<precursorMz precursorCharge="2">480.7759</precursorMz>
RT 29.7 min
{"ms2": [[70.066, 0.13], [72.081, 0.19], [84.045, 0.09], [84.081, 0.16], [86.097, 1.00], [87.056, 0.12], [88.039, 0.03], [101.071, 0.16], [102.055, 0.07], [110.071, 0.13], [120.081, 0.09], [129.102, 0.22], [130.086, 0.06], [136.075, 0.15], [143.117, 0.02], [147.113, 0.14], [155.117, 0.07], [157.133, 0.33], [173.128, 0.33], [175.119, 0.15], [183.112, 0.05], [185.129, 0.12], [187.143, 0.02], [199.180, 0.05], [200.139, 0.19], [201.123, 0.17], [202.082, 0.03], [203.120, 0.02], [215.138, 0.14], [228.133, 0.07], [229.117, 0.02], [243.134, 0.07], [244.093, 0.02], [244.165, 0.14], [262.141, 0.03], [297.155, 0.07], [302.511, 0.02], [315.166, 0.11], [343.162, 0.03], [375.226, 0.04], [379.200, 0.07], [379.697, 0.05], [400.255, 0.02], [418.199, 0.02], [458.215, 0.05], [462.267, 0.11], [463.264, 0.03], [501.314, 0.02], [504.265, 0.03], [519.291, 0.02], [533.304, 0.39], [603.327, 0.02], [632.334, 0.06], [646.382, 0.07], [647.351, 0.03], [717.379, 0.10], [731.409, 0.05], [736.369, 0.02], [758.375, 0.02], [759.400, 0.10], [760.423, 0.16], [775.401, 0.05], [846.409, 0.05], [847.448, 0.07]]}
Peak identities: 175.119: y1, 462.267: y4, 533.304: y5, 646.382: y6, 760.423: y7, 201.123: b2, 315.166: b3, 183.112: b2-H2O, 297.155: b3-H2O, 173.128: a2, 157.133: int(IA-CO), 185.129: int(IA), 200.139: int(NI-CO), 202.082: int(SN), 228.133: int(NI), 72.081: immonium V, 86.097: immonium L/I, 87.056: immonium N
Proposed sequence: LSNIASTVR (0.99)
Error: -2.9 ppm
Intensity explained: 55%
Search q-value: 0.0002
Protein's organism: Nasonia vitripennis
Observed mass: 959.537 Da

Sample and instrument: The material is from Nasonia vitripennis. For digestion, trypsin was used. The spectra were recorded on Q Exactive HF.